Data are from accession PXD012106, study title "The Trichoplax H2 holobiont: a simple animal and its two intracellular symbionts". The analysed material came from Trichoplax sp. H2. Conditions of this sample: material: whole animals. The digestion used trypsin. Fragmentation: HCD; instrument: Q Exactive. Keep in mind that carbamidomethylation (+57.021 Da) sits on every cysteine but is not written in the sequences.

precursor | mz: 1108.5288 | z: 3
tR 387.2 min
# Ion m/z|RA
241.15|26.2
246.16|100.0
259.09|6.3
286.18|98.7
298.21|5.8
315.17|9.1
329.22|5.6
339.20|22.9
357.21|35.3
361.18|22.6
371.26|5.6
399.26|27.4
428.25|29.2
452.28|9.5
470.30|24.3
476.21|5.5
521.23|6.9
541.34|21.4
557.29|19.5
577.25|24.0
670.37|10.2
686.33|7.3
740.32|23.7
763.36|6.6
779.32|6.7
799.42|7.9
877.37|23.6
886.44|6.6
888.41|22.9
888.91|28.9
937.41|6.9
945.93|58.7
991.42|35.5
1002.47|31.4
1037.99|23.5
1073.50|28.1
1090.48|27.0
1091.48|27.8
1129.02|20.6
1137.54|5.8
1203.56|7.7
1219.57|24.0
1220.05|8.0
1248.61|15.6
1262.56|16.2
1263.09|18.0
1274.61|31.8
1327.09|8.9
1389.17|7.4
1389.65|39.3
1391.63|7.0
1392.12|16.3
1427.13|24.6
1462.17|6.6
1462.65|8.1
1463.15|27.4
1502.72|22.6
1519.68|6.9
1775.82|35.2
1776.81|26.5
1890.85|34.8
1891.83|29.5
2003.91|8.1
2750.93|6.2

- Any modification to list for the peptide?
  The answer is yes: deamidation on N15.

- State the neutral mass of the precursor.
  From (m/z − 1.00728) × 3 we get 3322.565 Da.

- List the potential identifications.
  TAIIAAEESYEAAIN(deam)GTDLDAIVNHYTDDAR
Probability: 85%

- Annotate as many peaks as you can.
  246.16 -> y2, 361.18 -> y3, 476.21 -> y4, 577.25 -> y5, 740.32 -> y6, 877.37 -> y7, 991.42 -> y8, 1090.48 -> y9, 1203.56 -> y10, 1274.61 -> y11, 1389.65 -> y12, 1502.72 -> y13, 1775.82 -> y16, 888.41 -> y16^2+, 1890.85 -> y17, 945.93 -> y17^2+, 2003.91 -> y18, 1002.47 -> y18^2+, 1037.99 -> y19^2+, 1073.50 -> y20^2+, 1219.57 -> y22^2+, 1263.09 -> y23^2+, 1392.12 -> y25^2+, 1463.15 -> y27^2+, 1519.68 -> y28^2+, 286.18 -> b3, 399.26 -> b4, 470.30 -> b5, 541.34 -> b6, 670.37 -> b7, 799.42 -> b8, 886.44 -> b9, 686.33 -> y12-H2O^2+, 937.41 -> y17-NH3^2+, 1129.02 -> y21-H2O^2+, 452.28 -> b5-H2O, 371.26 -> a4, 259.09 -> EE internal, 298.21 -> AII internal, 888.91 -> y16^2+ M+1, 1091.48 -> y9 M+1

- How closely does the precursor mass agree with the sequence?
  +5.1 ppm, based on a calculated m/z of 1108.5232.

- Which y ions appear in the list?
  y2, y3, y4, y5, y6, y7, y8, y9, y10, y11, y12, y13, y16, y17, y18, y19, y20, y22, y23, y25, y27 and y28.

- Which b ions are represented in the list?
  b3, b4, b5, b6, b7, b8 and b9.